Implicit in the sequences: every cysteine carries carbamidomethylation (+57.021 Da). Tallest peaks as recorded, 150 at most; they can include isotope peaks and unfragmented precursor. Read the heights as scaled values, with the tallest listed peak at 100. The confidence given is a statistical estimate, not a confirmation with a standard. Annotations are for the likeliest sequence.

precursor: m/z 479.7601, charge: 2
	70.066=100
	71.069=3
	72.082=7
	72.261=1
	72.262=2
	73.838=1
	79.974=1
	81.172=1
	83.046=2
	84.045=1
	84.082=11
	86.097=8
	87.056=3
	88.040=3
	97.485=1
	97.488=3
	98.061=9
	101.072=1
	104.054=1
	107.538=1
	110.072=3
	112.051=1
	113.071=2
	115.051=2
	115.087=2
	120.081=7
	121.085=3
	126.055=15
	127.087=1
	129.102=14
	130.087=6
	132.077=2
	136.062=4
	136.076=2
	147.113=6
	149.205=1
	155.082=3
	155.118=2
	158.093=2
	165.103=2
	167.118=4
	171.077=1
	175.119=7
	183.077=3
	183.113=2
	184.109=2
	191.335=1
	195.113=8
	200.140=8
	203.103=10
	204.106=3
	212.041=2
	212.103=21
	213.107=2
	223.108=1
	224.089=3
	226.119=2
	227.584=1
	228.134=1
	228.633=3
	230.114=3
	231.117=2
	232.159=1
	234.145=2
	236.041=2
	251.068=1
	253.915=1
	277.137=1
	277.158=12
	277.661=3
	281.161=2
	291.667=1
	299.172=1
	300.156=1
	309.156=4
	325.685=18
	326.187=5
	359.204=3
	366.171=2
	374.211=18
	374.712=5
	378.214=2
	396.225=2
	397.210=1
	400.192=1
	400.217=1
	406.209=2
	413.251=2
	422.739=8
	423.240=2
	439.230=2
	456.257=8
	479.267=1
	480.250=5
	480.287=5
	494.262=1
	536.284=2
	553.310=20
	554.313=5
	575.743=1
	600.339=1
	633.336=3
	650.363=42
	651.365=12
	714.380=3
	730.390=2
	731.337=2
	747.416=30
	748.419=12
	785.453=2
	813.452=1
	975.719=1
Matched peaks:
175.119: y1
359.204: y3
456.257: y4
553.310: y5
277.158: y5^2
650.363: y6
325.685: y6^2
747.416: y7
374.211: y7^2
422.739: y8^2
115.051: b2
212.103: b3
309.156: b4
406.209: b5
158.093: y1-17
439.230: y4-17
536.284: y5-17
633.336: y6-17
730.390: y7-17
87.056: a2
184.109: a3
281.161: a4
378.214: a5
127.087: internal GP-28
155.082: internal GP
167.118: internal PP-28
195.113: internal PP
70.066: P immonium
71.069: P immonium 13C
213.107: b3 13C
277.661: y5^2 13C
326.187: y6^2 13C
374.712: y7^2 13C
423.240: y8^2 13C
554.313: y5 13C
651.365: y6 13C
748.419: y7 13C
First choice: GGPPPPPPSR
Chance of being right: 0.99
PTMs: none
Formula: C43H67N13O12
Calculated mass: 957.5032 Da
Precursor error: +2.5 ppm
Share of listed intensity explained: 63%
Backbone bonds with an ion: 7 of 9
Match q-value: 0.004
Precursor neutral mass: 957.506 Da
Order taken from the database: P8-S9

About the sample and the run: For digestion, trypsin was used. Spectra were recorded on Q Exactive using HCD fragmentation.